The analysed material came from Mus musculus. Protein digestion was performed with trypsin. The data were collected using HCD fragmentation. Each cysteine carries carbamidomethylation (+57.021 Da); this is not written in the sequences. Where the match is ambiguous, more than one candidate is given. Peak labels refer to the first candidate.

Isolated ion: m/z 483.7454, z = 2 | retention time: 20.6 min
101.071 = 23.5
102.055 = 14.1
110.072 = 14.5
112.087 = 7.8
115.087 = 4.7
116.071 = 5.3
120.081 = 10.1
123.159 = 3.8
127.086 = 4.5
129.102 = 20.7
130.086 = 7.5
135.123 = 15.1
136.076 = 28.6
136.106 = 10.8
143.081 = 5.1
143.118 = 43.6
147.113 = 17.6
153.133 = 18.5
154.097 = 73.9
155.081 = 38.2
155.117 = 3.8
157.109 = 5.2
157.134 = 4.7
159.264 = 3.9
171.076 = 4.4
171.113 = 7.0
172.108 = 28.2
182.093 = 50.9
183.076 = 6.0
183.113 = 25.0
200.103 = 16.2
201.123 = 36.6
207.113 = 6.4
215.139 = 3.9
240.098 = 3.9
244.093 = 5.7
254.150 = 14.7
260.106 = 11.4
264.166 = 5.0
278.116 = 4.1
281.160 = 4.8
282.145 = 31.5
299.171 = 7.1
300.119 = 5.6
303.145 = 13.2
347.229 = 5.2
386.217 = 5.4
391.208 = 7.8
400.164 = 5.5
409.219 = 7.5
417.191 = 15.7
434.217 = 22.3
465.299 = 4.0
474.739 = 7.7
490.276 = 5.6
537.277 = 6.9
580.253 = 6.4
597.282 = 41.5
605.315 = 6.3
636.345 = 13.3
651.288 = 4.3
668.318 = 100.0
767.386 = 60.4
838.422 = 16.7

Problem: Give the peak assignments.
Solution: 278.116 -> y2 +QM; 434.217 -> y3 +R; 597.282 -> y4 +Y; 668.318 -> y5 +A; 767.386 -> y6 +V; 838.422 -> y7 +A; 200.103 -> b2 +QA; 299.171 -> b3 +V; 409.219 -> b7++; 260.106 -> y2-H2O; 417.191 -> y3-NH3; 580.253 -> y4-NH3; 651.288 -> y5-NH3; 182.093 -> b2-H2O; 183.076 -> b2-NH3; 281.160 -> b3-H2O; 282.145 -> b3-NH3; 101.071 -> a1; 172.108 -> a2; 474.739 -> precursor-H2O++; 143.118 -> int AV-CO; 171.113 -> int AV; 391.208 -> int AYR; 490.276 -> int VAYR; 112.087 -> imm. R-NH3; 136.076 -> imm. Y

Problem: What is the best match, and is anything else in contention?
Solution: QAVAYRQM
Reliability: 99%
Other candidates: none in contention

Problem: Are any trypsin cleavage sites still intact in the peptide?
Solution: Cleavage was missed after R6, for a total of 1.

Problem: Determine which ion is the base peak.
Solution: The peak at m/z 668.318 comes from y5, that is, the last 5 residues (AYRQM), charge 1+.

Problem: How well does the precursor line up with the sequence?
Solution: The m/z should be 483.7449 in theory, so the error is +1.0 ppm.

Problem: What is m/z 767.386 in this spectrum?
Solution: Ion y6 is the peak at m/z 767.386: the last 6 residues (VAYRQM), charge 1+.